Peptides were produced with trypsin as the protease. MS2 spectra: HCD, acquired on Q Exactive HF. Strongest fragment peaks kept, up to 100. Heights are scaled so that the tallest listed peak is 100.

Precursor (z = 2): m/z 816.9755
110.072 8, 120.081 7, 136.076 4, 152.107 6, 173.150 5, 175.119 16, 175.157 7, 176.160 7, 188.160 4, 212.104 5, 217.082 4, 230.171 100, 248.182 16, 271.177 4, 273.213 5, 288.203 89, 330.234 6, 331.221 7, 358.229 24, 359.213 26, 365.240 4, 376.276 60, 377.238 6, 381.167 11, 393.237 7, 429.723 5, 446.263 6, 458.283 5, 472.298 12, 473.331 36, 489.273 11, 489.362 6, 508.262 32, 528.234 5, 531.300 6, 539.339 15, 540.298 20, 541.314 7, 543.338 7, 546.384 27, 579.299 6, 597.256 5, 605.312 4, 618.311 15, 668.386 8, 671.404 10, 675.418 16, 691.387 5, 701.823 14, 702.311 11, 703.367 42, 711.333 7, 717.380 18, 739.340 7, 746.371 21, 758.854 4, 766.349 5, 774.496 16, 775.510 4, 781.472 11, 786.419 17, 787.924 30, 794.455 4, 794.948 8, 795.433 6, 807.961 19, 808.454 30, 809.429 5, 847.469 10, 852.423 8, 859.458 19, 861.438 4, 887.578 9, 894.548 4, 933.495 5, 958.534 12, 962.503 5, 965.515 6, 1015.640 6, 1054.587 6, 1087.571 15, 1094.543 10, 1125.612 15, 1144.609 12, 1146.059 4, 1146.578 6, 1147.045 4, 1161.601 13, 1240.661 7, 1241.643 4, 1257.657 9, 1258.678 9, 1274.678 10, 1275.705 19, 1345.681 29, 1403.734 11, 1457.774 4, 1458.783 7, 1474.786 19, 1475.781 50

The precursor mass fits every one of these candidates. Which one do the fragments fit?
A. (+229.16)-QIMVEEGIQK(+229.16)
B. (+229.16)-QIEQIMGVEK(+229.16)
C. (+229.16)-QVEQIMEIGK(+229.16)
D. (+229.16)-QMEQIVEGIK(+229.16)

The answer is D, (+229.16)-QMEQIVEGIK(+229.16). The b and y ion matches total 4 for A, 4 for B, 8 for C and 17 for D.

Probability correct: 99%
Assignments: 230.171 -> whole tag | 330.234 -> a1 | 358.229 -> b1 | 376.276 -> y1 | 489.273 -> b2 | 489.362 -> y2 | 546.384 -> y3 | 618.311 -> b3 | 675.418 -> y4 | 746.371 -> b4 | 774.496 -> y5 | 807.961 -> parent-H2O^2 | 808.454 -> parent-NH3^2 | 859.458 -> b5 | 887.578 -> y6 | 958.534 -> b6 | 1015.640 -> y7 | 1087.571 -> b7 | 1144.609 -> b8 | 1240.661 -> b9-NH3 | 1257.657 -> b9 | 1258.678 -> y9-NH3 | 1275.705 -> y9